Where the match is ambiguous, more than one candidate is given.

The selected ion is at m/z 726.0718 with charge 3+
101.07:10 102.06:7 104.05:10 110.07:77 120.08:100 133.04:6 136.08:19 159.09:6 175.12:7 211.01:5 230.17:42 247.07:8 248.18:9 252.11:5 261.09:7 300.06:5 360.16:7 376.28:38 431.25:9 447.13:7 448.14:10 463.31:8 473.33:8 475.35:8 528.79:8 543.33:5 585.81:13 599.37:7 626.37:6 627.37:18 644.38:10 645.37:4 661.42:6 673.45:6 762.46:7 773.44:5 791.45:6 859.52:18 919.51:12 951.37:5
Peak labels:
376.28 → y(1)
475.35 → y(2)
661.42 → y(3)
762.46 → y(4)
859.52 → y(5)
543.33 → b(3)
644.38 → b(4)
791.45 → b(5)
919.51 → b(6)
528.79 → b(7)(2+)
585.81 → b(8)(2+)
626.37 → b(4)-H2O
773.44 → b(5)-H2O
252.11 → internal-HN
101.07 → immonium Q
102.06 → immonium E
110.07 → immonium H
120.08 → immonium F
159.09 → immonium W
230.17 → intact tag
ID: (+229.16)-EALTFQHNFPTWVK(+229.16), probability 99%
Intensity explained: 70%; Bond coverage: 11 of 13; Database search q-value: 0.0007; Protein: Angiotensinogen (AGT, A0A8C0NFU3); Position in protein: 410-423; Taxon: Canis lupus; Neutral mass: 2175.194 Da; Cleavage: one end was not made by the enzyme; Order taken from the database: E1-L3

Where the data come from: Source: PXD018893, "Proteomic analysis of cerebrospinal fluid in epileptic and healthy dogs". Sample from Canis lupus familiaris. Recorded for this sample: material: cerebrospinal fluid. For digestion, trypsin was used. For these measurements the instrument was Q Exactive Plus.